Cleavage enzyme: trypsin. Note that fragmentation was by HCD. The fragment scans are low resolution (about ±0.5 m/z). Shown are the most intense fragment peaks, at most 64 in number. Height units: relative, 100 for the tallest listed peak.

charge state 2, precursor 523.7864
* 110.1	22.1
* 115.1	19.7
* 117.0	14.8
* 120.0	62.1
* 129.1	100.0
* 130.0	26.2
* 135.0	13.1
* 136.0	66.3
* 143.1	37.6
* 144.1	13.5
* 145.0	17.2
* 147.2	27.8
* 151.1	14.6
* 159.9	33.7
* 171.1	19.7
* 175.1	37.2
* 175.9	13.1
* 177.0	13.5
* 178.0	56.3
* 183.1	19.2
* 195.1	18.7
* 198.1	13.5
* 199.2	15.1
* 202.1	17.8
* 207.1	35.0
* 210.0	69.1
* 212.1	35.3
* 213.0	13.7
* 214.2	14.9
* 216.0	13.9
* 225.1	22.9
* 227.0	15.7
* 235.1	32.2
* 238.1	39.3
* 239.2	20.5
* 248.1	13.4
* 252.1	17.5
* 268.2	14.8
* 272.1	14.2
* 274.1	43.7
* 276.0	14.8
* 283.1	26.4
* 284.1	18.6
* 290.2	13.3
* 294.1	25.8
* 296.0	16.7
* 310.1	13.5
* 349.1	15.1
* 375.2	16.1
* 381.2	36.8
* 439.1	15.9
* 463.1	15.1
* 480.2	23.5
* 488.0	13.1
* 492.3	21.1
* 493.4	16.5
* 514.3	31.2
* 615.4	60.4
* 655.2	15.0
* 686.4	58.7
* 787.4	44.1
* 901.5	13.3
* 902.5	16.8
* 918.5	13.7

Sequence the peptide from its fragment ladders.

Precursor record: m/z 523.7864 | charge 2+ | neutral mass 1045.558 Da.

The y ions, taken from the C-terminus, build up from water plus a proton (19.018):
y1 147.2: +128.2 = K/Q
y2 294.1: +146.9 = F
y3 381.2: +87.1 = S
y4 480.2: +99.0 = V
y? 918.5: +438.3 = an unresolved gap
The gap from the last y ion to the whole peptide (MH+) is 128.1, which corresponds to K/Q

These singly charged ions give only part of the sequence: (K/Q)<gap 438.3>VSF(K/Q).

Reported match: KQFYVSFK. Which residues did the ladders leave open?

438.3: QFY, 438.190 by calculation
Total: 1045.560 Da calculated, 1045.558 Da from the precursor.

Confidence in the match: 0.98
Annotation:
147.2 y1
294.1 y2
381.2 y3
480.2 y4
918.5 y7
129.1 y1-18
120.0 imm F
136.0 imm Y